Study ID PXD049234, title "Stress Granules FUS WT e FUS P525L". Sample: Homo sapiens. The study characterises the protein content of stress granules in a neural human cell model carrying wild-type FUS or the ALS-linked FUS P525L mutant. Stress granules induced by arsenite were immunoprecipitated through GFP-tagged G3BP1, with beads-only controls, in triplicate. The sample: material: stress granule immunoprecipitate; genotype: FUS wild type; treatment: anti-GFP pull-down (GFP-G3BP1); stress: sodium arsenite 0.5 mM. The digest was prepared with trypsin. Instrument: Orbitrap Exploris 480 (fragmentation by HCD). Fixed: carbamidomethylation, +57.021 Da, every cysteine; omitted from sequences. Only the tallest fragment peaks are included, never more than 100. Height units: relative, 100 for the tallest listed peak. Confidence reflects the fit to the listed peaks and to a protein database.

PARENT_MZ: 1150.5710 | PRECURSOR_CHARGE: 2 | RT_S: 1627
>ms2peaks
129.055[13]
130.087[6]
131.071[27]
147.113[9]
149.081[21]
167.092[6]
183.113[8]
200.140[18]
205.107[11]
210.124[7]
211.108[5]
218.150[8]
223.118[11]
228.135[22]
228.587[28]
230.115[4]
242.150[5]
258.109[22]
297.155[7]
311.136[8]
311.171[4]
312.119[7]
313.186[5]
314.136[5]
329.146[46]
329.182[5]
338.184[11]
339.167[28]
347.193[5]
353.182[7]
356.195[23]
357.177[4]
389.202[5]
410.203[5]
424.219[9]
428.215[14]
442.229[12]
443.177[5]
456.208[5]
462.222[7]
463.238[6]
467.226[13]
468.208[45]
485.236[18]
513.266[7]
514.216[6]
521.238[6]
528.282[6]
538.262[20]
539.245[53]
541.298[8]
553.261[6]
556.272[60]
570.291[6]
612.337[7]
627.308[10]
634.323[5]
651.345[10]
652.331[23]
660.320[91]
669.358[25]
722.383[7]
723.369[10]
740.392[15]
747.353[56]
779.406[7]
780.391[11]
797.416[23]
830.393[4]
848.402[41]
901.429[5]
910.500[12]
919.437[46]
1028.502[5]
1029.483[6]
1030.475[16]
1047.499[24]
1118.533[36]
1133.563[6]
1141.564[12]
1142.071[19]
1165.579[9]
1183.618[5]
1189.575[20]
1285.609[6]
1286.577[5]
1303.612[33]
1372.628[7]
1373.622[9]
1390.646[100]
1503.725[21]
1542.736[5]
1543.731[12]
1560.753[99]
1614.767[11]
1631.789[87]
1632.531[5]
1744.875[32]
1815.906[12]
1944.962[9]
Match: QVQEAIAGISNAAQATSPTDEAK (prob. 0.99)
Elemental formula: C95H158N28O38; Mass error: -0.8 ppm; Cleavages seen: 20 of 22; From protein: Catenin alpha-2 (CTNNA2, P26232); Protein positions: 246-268
Identified fragments: 1390.646 = y14, 1560.753 = y16, 660.320 = y6, 1631.789 = y17, 556.272 = b5, 747.353 = y7, 539.245 = b5-NH3, 329.146 = internal QEA, 919.437 = y9, 468.208 = b4-NH3, 848.402 = y8, 1118.533 = y11, 1303.612 = y13, 1744.875 = y18, 339.167 = b3-NH3, 669.358 = b6, 1047.499 = y10, 356.195 = b3, 797.416 = b8, 652.331 = b6-NH3, 258.109 = internal QE, 228.135 = b2, 1503.725 = y15, 538.262 = b5-H2O, 1189.575 = y12, 1142.071 = prec-H2O++ isotope, 485.236 = b4, 200.140 = a2, 1030.475 = y10-NH3, 740.392 = b7, 428.215 = internal VQEA, 467.226 = b4-H2O, 442.229 = internal QEAI, 1141.564 = prec-H2O++, 910.500 = b9, 1543.731 = y16-NH3, 1815.906 = y19, 1614.767 = y17-NH3, 338.184 = b3-H2O, 780.391 = b8-NH3, 651.345 = b6-H2O, 723.369 = b7-NH3, 147.113 = y1, 1944.962 = y20, 1165.579 = b12-NH3, 1373.622 = y14-NH3, 218.150 = y2, 311.136 = internal QEA-H2O, 722.383 = b7-H2O, 210.124 = b2-H2O, 1372.628 = y14-H2O, 779.406 = b8-H2O, 462.222 = y4, 514.216 = internal PTDEA, 1285.609 = y13-H2O, 528.282 = a5, 1029.483 = y10-H2O, 130.087 = y1-NH3, 1028.502 = y21-NH3++, 1542.736 = y16-H2O, 313.186 = internal AIAG, 211.108 = b2-NH3, 329.182 = y3-H2O, 1286.577 = y13-NH3, 901.429 = y9-H2O, 242.150 = internal IAG, 443.177 = internal PTDE, 314.136 = internal PTD, 347.193 = y3, 357.177 = internal VQE, 830.393 = y8-H2O, 230.115 = internal QE-CO